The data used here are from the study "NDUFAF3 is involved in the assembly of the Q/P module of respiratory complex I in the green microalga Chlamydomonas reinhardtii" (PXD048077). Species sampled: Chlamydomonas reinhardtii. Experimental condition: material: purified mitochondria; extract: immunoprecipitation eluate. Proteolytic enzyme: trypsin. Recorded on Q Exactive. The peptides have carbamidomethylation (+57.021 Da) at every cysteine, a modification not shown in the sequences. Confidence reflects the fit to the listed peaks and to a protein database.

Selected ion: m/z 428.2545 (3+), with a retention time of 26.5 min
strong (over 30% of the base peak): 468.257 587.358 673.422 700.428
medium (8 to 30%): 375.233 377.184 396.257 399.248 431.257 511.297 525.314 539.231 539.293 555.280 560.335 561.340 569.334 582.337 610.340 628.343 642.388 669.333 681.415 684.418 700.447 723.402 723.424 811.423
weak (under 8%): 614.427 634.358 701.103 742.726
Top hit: RVPDAALAGALTK (90%)
Modifications: none
Monoisotopic mass: 1281.7405 Da
Error: +0.9 ppm
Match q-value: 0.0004
Measured neutral mass: 1281.742 Da
Residues whose order the peaks leave open: R1-D4, A8-K13
Annotation:
m/z 560.335: y6
m/z 673.422: y7
m/z 468.257: b4
m/z 539.293: b5
m/z 610.340: b6
m/z 723.424: b7
m/z 399.248: y9-H2O++
m/z 511.297: a5
m/z 582.337: a6